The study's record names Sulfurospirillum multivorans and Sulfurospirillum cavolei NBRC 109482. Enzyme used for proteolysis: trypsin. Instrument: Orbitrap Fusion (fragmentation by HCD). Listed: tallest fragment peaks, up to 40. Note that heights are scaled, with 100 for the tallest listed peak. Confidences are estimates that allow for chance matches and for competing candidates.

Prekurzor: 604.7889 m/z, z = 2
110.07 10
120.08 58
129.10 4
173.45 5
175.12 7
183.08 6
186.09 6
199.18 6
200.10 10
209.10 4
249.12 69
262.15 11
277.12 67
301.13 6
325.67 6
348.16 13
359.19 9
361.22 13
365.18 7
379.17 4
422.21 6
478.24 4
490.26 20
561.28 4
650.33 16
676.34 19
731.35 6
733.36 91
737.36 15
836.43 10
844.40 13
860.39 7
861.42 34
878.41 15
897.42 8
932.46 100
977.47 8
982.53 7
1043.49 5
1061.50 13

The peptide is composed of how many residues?
Its length is 10 residues.

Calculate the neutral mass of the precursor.
Computed: 1207.563 Da. Method: (m/z − 1.00728) × 2.

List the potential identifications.
FEAQGWEVSR
Estimated probability: 99%
Other possibilities: n/a

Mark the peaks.
120.08 immonium F; 175.12 y1; 200.10 AQ internal; 249.12 a2; 262.15 y2; 277.12 b2; 348.16 b3; 361.22 y3; 422.21 y7-H2O++; 490.26 y4; 676.34 y5; 733.36 y6; 844.40 y7-NH3; 861.42 y7; 932.46 y8; 1043.49 y9-H2O; 1061.50 y9
Likely interfering peptide: HYLFTSEVVSPGHPDK [z=3] - 301.13 b2; 359.19 y3; 561.28 b4; 650.33 y6; 737.36 y7; 836.43 y8; 878.41 b7; 977.47 b8